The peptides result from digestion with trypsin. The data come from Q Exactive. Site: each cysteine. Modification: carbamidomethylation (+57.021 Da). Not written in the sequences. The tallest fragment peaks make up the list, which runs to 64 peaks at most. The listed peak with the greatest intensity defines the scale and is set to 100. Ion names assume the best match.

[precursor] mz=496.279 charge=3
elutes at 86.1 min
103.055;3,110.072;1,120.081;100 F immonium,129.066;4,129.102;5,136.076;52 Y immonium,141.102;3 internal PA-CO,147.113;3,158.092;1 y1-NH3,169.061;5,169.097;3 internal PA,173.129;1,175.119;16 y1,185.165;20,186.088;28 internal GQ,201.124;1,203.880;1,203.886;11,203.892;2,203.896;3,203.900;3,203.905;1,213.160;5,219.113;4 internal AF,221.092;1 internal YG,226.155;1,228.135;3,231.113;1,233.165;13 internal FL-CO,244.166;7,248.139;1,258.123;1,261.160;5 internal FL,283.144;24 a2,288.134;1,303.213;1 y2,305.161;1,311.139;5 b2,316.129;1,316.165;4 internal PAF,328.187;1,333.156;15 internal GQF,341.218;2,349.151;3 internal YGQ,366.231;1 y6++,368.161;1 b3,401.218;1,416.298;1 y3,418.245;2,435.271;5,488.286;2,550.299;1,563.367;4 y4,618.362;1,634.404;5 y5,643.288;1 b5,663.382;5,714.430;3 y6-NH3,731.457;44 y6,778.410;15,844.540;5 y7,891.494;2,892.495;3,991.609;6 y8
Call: FYGQFLPAFLKR
Confidence: very strong
PTMs: none | Chemical formula: C75H107N17O15 | Theoretical neutral mass: 1485.8133 Da | Intensity explained: 73% | Order not fixed by the main ion series: F1-Y2